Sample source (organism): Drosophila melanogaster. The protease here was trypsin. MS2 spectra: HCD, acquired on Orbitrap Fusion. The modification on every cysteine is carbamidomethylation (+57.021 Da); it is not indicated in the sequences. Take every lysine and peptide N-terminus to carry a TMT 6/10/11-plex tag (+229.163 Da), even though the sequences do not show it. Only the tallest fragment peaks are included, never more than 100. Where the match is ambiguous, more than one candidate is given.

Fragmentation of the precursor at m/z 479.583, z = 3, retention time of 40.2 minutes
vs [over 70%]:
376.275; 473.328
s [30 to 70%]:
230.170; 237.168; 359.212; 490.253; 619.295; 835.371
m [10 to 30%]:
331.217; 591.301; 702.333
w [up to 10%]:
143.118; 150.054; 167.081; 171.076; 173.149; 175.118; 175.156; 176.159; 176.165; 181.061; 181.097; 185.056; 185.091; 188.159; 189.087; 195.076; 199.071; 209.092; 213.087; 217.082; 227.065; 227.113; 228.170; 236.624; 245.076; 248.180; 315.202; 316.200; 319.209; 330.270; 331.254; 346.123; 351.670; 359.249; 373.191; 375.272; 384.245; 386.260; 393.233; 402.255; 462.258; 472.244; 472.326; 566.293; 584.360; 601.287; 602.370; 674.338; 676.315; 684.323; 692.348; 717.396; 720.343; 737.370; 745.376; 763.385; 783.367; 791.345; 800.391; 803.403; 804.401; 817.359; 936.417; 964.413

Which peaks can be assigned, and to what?
189.087 [internal TD-CO]; 199.071 [internal TD-H2O]; 217.082 [internal TD]; 227.065 [internal DE-H2O]; 230.170 [cleaved tag]; 237.168 [y2++]; 245.076 [internal DE]; 331.217 [a1]; 346.123 [internal ETD]; 359.212 [b1]; 359.249 [y1-NH3]; 376.275 [y1]; 462.258 [a2]; 472.244 [b2-H2O]; 473.328 [y2]; 490.253 [b2]; 584.360 [y3-H2O]; 591.301 [a3]; 601.287 [b3-H2O]; 602.370 [y3]; 619.295 [b3]; 692.348 [a4]; 702.333 [b4-H2O]; 717.396 [y4]; 720.343 [b4]; 817.359 [b5-H2O]; 835.371 [b5]; 936.417 [a6]; 964.413 [b6]

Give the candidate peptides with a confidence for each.
EMETDEPK, high

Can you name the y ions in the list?
y1, y2, y3 and y4.

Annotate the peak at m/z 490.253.
m/z 490.253 is labelled b2, which refers to the first 2 residues (EM), charge 1+.

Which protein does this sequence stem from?
Heat shock protein 83 (Hsp83, P02828), residues 235 to 242.